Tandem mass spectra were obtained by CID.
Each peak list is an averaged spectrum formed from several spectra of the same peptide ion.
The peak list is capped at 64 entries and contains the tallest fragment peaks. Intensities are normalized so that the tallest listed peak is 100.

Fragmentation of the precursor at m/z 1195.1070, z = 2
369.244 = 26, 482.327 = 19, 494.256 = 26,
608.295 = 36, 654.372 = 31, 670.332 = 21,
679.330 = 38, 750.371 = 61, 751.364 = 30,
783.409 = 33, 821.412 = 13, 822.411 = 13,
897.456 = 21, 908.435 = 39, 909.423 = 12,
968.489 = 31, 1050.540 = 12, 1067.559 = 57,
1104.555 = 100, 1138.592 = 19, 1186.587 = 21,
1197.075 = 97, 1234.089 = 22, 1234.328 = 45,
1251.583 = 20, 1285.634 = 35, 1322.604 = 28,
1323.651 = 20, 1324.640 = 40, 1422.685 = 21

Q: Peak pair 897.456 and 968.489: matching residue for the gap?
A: Observed difference: 71.033. Matching residue: alanine (A). Residue mass: 71.037.

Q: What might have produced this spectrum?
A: {"LALALGDENAVAM(ox)PVSAAANEAFK": 0.99}

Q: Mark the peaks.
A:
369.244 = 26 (b4+), 482.327 = 19 (b5+), 494.256 = 26 (y4+),
608.295 = 36 (y5+), 654.372 = 31 (b7+), 670.332 = 21 (none),
679.330 = 38 (y6+), 750.371 = 61 (y7+), 751.364 = 30 (y7+ isotope),
783.409 = 33 (b8+), 821.412 = 13 (y8+), 822.411 = 13 (y8+ isotope),
897.456 = 21 (b9+), 908.435 = 39 (y9+), 909.423 = 12 (none),
968.489 = 31 (b10+), 1050.540 = 12 (b11-NH3+), 1067.559 = 57 (b11+),
1104.555 = 100 (y11+), 1138.592 = 19 (b12+), 1186.587 = 21 (parent-NH3++),
1197.075 = 97 (none), 1234.089 = 22 (none), 1234.328 = 45 (none),
1251.583 = 20 (y12+), 1285.634 = 35 (b13+), 1322.604 = 28 (none),
1323.651 = 20 (none), 1324.640 = 40 (none), 1422.685 = 21 (none)